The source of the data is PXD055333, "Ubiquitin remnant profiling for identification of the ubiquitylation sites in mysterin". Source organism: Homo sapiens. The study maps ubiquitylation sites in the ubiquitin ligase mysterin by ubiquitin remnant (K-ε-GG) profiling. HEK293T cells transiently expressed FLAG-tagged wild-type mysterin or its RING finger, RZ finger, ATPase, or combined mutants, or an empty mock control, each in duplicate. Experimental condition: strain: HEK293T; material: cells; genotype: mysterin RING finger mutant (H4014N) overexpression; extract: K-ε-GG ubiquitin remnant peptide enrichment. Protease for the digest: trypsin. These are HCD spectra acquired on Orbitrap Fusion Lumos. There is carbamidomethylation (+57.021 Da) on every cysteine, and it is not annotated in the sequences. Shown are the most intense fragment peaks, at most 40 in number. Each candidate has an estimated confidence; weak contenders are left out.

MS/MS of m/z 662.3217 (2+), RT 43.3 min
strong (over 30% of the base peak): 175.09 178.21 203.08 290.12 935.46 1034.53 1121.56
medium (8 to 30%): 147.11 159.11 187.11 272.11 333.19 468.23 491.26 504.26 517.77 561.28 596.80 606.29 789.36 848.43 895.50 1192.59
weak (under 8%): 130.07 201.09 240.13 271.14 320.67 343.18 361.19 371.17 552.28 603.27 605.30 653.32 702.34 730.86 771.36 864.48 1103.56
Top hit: MASVSK[+114.0429]DGTWK
Probability: 99%
PTMs: a diglycine remnant of ubiquitin on K6
Monoisotopic mass: 1322.6289 Da
Explained intensity: 78%
Cleavages seen: 9 of 10
Protein's organism: Homo sapiens
Order not fixed by the main ion series: G8-T9
Peak assignments:
y1	147.11
internal SV-CO	159.11
a2	175.09
internal SV	187.11
b2	203.08
b3-H2O	272.11
b3	290.12
y2	333.19
b4-H2O	371.17
y7++	468.23
y4	491.26
y8++	517.77
y9-H2O++	552.28
y9++	561.28
y10++	596.80
y5	606.29
p-H2O++	653.32
y6	848.43
y7	935.46
y8	1034.53
y9	1121.56
y10	1192.59